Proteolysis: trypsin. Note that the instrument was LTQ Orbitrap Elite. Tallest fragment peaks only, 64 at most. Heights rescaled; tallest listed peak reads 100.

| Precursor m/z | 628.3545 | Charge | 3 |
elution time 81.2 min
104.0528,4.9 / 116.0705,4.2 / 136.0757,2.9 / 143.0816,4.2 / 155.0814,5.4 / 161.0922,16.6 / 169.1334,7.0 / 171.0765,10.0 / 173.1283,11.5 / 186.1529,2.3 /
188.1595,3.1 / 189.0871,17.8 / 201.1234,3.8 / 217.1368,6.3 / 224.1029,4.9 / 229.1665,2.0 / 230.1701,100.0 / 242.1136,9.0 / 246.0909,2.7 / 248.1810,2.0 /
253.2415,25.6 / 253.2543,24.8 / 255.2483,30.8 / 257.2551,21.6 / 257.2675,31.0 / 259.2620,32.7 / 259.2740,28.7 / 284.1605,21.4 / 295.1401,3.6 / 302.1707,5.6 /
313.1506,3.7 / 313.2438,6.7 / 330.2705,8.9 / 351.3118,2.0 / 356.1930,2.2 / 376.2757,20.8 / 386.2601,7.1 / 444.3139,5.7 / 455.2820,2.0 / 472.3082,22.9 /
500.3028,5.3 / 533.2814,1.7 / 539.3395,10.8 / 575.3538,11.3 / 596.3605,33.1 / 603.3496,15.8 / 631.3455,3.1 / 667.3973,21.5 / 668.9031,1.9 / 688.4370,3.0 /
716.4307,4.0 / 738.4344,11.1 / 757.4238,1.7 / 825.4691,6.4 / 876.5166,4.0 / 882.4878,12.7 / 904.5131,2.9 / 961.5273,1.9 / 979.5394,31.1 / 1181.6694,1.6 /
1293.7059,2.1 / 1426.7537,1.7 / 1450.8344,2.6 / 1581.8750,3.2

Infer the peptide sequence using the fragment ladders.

The neutral mass of the precursor (m/z 628.3545, 3+) is 1882.042 Da.

The y ions, taken from the C-terminus, build up from water plus a proton (19.018):
y1 376.2757: +357.2579 = K(+229.16)
y2 539.3395: +163.0638 = Y
y3 596.3605: +57.0210 = G
y4 667.3973: +71.0368 = A
y5 738.4344: +71.0371 = A
y6 825.4691: +87.0347 = S
y7 882.4878: +57.0187 = G
y8 979.5394: +97.0516 = P
y10 1450.8344: +471.2950 = a mass that would fit K(+229.16) + N
y11 1581.8750: +131.0406 = M
Beyond the last y ion, up to the whole peptide (MH+): 301.17 = a gap that this step does not resolve

The b series is read from the N-terminus and starts from a proton (1.007):
b2 189.0871: +188.0798 = a mass that would fit G + M, or S + T
b3 302.1707: +113.0836 = L/I
b? 904.5131: +602.3424 = a gap that this step does not resolve

The steps fix <188.0798>LM<471.2950>PGSAAGYK[TMT6plex], where a mass stands for residues that they leave open. Mass does not tell L from I, so L stands for either.

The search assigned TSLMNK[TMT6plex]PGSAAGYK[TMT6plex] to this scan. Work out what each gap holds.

The gap of 188.0798 is TS, calculated 188.080.
The gap of 471.2950 is NK[TMT6plex], calculated 471.301.
Calculated mass 1882.039 Da; observed 1882.042 Da.

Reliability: confident
Interpreted peaks:
376.2757	y1
539.3395	y2
596.3605	y3
667.3973	y4
738.4344	y5
825.4691	y6
882.4878	y7
979.5394	y8
668.9031	y9 2+
1450.8344	y10
1581.8750	y11
189.0871	b2
302.1707	b3
904.5131	b6
961.5273	y8-H2O
171.0765	b2-H2O
284.1605	b3-H2O
161.0922	a2
876.5166	a6
224.1029	int PGS-H2O
242.1136	int PGS
313.1506	int PGSA
603.3496	int MNK[TMT6plex]
716.4307	int LMNK[TMT6plex]
104.0528	immonium M
136.0757	immonium Y
230.1701	cleaved tag